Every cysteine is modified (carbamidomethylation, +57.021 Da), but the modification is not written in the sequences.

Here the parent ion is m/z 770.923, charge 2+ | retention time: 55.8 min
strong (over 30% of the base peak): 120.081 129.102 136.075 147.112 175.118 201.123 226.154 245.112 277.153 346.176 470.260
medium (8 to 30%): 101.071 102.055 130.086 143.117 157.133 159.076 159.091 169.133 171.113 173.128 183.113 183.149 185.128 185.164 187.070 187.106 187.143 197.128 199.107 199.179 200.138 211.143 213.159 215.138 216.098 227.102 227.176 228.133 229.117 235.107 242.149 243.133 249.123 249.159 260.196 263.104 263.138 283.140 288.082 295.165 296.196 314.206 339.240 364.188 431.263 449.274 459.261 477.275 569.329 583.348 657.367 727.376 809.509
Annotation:
245.112 y2
470.260 y4
288.082 b3
583.348 y5
102.055 imm(E)
227.102 y2-H2O
809.509 y7
Peptide candidates:
1. GDDITMVLILPKPE, probability 0.60

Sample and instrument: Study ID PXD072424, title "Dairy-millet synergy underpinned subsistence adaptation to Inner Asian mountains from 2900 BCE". Sample conditions: organism: Homo sapiens; material: dental calculus; extract: EDTA demineralization, FASP tryptic digest. Protease: trypsin. Analysis was carried out on Q Exactive HF.